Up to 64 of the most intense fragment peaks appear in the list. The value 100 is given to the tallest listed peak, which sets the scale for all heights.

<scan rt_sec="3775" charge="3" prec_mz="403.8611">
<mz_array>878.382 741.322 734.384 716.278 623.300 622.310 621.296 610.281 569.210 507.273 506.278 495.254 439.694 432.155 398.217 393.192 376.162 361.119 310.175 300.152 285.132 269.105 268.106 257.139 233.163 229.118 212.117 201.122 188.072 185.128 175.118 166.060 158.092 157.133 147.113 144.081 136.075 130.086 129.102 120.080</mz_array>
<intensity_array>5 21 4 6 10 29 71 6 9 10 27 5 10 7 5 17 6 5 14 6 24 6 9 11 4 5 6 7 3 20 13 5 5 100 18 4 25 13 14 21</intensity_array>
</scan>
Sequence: ALFHMDNAYK
Confidence: firm
Modified residues: none
Molecular formula: C55H80N14O15S
Monoisotopic mass: 1208.5648 Da
Precursor mass error: -2.8 ppm
Share of listed intensity explained: 56%
Backbone bonds with an ion: 7 of 9
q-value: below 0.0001
Protein's organism: Rattus norvegicus
Order taken from the database: A1-L2, N7-A8
Ions assigned: 147.113 = y1 +K, 310.175 = y2 +Y, 495.254 = y4 +NA, 610.281 = y5 +D, 741.322 = y6 +M, 878.382 = y7 +H, 439.694 = y7++, 185.128 = b2 +AL, 129.102 = y1-H2O, 130.086 = y1-NH3, 157.133 = a2, 257.139 = FH-CO internal, 269.105 = HM internal, 285.132 = FH internal, 361.119 = MDN internal, 398.217 = LFH internal, 432.155 = MDNA internal, 120.080 = imm F, 136.075 = imm Y

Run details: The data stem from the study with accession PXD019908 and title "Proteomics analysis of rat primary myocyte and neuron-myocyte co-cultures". Taxon: Rattus norvegicus. Proteolysis: trypsin. For these measurements the instrument was Q Exactive.